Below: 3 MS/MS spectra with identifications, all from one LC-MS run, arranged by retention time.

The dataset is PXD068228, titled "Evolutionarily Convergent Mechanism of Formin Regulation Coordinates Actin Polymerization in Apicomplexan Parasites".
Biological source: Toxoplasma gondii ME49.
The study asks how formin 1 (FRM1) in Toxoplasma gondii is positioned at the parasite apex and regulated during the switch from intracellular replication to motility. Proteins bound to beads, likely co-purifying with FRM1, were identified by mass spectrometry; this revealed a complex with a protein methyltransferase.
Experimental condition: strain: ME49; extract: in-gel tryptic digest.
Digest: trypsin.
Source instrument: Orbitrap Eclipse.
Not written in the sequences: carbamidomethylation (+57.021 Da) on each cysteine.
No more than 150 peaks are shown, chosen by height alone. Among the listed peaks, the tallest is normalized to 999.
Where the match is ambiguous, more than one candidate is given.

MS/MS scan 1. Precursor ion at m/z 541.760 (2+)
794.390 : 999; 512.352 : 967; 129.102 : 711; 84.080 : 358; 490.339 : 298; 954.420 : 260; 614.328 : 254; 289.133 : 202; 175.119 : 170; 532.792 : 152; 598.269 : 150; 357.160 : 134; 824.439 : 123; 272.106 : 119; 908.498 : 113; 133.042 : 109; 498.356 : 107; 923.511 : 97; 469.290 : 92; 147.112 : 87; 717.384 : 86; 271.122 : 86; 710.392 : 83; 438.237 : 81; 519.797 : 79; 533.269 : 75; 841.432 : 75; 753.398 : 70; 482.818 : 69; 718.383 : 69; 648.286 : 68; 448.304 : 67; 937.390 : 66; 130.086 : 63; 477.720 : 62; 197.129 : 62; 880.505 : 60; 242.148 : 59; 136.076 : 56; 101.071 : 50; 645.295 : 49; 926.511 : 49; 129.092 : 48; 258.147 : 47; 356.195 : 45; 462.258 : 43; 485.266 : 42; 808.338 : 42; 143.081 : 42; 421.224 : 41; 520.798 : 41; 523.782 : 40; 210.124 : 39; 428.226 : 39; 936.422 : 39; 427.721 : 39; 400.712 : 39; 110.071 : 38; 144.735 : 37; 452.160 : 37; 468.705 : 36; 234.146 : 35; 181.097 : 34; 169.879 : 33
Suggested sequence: KCPVCYQK - very high, 99%
Identified fragments:
ion	m/z
y1+	147.112
y3+	438.237
y4+	598.269
y6+	794.390
y7+	954.420
y7++	477.720
b2+	289.133
b4+	485.266
b5+	645.295
b6+	808.338
b7+	936.422
b7++	468.705
y1-H2O+	129.102
y1-NH3+	130.086
y2-NH3+	258.147
y7-NH3+	937.390
b2-H2O+	271.122
b2-NH3+	272.106
internal CPV	357.160
internal CYQ	452.160
internal PVCYQ	648.286
immonium K-NH3	84.080
immonium Q	101.071
immonium C(cam)	133.042
immonium Y	136.076

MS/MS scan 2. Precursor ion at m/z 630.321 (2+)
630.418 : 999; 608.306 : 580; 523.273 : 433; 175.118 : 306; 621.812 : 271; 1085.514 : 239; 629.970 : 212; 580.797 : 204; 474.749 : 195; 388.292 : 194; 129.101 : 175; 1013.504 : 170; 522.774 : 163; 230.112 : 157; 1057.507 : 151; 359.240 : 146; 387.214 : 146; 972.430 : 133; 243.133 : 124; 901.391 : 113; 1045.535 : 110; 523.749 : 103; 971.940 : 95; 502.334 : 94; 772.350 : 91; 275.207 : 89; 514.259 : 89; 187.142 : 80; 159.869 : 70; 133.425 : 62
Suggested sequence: TQQEREEALR - very high, 99%
Identified fragments:
ion	m/z
y1+	175.118
y3+	359.240
y6++	387.214
b2+	230.112
b6+	772.350
b7+	901.391
b8+	972.430
b9+	1085.514
y8-NH3+	1013.504
precursor-NH3++	621.812

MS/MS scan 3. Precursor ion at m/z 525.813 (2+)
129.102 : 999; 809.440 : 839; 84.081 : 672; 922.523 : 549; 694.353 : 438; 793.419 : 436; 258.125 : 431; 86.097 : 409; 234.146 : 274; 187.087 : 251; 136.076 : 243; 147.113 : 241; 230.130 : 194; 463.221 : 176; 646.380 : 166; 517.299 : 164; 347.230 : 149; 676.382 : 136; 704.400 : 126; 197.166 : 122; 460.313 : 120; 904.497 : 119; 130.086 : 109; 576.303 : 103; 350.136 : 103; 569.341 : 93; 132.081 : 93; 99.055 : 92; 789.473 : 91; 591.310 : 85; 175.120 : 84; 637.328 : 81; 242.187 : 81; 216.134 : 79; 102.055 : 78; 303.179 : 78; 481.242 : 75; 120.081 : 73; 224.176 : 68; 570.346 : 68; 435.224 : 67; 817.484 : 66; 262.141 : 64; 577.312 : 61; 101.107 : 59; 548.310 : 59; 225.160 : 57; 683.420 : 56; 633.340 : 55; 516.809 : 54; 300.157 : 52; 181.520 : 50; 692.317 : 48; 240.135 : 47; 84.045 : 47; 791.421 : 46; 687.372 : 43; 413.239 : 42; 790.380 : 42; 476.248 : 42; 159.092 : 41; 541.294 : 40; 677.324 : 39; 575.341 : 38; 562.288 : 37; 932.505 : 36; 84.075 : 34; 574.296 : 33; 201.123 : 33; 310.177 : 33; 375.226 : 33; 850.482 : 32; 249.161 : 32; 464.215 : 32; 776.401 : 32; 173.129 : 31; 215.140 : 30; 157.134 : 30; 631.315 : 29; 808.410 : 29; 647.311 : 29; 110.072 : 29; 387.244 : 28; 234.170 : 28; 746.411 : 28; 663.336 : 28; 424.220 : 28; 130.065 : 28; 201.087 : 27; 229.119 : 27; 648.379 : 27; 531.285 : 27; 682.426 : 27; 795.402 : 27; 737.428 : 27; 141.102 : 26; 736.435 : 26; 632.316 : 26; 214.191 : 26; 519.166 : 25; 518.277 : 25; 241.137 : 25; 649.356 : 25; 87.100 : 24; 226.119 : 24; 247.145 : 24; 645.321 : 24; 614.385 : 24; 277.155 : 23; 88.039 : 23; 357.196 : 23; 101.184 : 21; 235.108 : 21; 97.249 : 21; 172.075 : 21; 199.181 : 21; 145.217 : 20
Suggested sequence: KLYADILSK - very high, 99%
Identified fragments:
ion	m/z
y1+	147.113
y2+	234.146
y3+	347.230
y4+	460.313
y5+	575.341
y6+	646.380
y7+	809.440
y8+	922.523
b2+	242.187
b5+	591.310
b6+	704.400
b7+	817.484
y1-H2O+	129.102
y1-NH3+	130.086
y2-H2O+	216.134
b2-H2O+	224.176
b2-NH3+	225.160
b3-H2O+	387.244
b5-NH3+	574.296
b6-NH3+	687.372
a1+	101.107
a2+	214.191
precursor-H2O++	516.809
precursor-NH3++	517.299
internal LS-CO	173.129
internal LS	201.123
internal DI	229.119
internal YA	235.108
internal LY-CO	249.161
internal LY	277.155
internal ADI	300.157
internal YAD	350.136
internal ADIL	413.239
internal LYAD	463.221
immonium K-NH3	84.081
immonium L/I	86.097
immonium D	88.039
immonium Y	136.076
immonium L/I isotope	87.100